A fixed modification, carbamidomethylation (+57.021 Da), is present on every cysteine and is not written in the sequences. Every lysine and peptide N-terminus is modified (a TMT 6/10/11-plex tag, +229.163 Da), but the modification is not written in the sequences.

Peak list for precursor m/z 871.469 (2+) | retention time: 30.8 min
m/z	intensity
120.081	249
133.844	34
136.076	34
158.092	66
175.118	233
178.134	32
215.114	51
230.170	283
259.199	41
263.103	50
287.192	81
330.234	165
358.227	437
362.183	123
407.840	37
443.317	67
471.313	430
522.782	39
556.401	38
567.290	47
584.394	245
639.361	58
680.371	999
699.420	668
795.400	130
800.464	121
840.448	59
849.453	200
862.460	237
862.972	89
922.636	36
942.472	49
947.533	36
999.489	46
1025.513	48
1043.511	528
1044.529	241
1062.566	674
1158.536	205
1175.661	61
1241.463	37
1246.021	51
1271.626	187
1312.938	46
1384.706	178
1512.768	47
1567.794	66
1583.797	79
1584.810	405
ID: GALLDTFDLSTFGR
Confidence: 99%
PTMs: only the fixed ones
Elemental formula: C76[13C]4H125N18[15N]O24
Theoretical neutral mass: 1740.9249 Da
Share of listed intensity explained: 81%
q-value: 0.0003
From protein: Glutamate--tRNA ligase (gltX, A0A3T1CE72)
Protein's organism: Qipengyuania flava
Observed mass: 1740.923 Da
Order not fixed by the main ion series: S10-G13
Identified fragments: 120.081: imm. F, 158.092: y1-NH3, 175.118: y1, 215.114: y2-NH3, 230.170: cleaved tag, 259.199: a1, 263.103: internal FD, 287.192: b1, 330.234: a2, 358.227: b2, 362.183: y3-NH3, 443.317: a3, 471.313: b3, 556.401: a4, 567.290: y5, 584.394: b4, 680.371: y6, 699.420: b5, 795.400: y7, 800.464: b6, 862.460: parent-H2O²⁺, 942.472: y8, 947.533: b7, 1025.513: y9-H2O, 1043.511: y9, 1062.566: b8, 1158.536: y10, 1175.661: b9, 1271.626: y11, 1384.706: y12, 1567.794: b13

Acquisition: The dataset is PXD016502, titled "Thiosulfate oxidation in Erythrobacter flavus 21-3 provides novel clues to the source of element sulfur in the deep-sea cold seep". This sample is of Qipengyuania flava origin. Sample details: strain: 21-3; genome: CP032228; material: cells; genotype: wild type; medium: 2216E marine broth in artificial seawater. Protein cleavage by trypsin. Setup: Q Exactive Plus, HCD.